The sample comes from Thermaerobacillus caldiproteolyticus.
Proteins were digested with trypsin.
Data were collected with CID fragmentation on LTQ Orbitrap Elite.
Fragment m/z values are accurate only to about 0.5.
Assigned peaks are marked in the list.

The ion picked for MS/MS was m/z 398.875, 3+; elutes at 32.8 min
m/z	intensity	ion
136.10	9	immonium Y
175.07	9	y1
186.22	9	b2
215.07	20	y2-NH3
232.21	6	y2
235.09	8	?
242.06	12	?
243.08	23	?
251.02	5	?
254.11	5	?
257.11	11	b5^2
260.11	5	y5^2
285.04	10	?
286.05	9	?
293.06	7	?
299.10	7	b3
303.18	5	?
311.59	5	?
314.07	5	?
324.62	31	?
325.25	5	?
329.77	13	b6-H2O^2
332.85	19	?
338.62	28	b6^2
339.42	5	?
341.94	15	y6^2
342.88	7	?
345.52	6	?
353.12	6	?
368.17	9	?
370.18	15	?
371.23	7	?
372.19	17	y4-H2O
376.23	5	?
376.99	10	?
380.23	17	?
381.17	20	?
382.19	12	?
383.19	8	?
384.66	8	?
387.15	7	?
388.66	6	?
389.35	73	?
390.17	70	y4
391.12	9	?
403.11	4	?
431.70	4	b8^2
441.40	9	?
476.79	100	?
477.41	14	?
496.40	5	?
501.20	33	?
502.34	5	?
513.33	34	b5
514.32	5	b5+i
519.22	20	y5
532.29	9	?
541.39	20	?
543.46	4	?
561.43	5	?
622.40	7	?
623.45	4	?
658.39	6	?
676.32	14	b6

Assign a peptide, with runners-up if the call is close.
GKIDVYEGTGR
Posterior probability: 99%

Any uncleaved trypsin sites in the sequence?
1 altogether: after K2.